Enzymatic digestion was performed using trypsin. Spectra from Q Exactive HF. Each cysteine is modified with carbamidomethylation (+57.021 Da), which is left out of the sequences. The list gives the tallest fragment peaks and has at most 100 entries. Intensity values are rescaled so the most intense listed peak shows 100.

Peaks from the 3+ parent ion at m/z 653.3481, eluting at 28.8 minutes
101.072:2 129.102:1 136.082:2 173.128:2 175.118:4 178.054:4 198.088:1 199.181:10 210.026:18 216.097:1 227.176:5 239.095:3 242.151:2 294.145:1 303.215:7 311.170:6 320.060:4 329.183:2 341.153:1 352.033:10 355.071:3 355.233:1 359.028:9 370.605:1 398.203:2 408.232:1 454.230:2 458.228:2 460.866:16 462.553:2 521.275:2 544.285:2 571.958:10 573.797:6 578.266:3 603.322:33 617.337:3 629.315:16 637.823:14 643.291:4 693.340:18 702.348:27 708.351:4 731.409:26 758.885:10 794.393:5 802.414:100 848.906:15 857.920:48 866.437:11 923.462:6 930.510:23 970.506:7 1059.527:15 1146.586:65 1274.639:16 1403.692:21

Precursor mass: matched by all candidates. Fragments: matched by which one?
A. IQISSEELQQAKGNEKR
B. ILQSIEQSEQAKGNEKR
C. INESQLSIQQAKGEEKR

Answer B: ILQSIEQSEQAKGNEKR.

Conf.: near certain, 99%
Peak annotations:
175.12	y1
303.22	y2
603.32	y5
731.41	y6
930.51	y8
1146.59	y10
573.80	y10^2
1274.64	y11
637.82	y11^2
1403.69	y12
702.35	y12^2
758.89	y13^2
802.41	y14^2
866.44	y15^2
227.18	b2
355.23	b3
521.28	y9-H2O^2
629.32	y11-NH3^2
693.34	y12-H2O^2
857.92	y15-NH3^2
199.18	a2
198.09	internal-QS-H2O
216.10	internal-QS
242.15	internal-LQ
311.17	internal-LQS-H2O
329.18	internal-LQS
458.23	internal-QSIE
101.07	imm. Q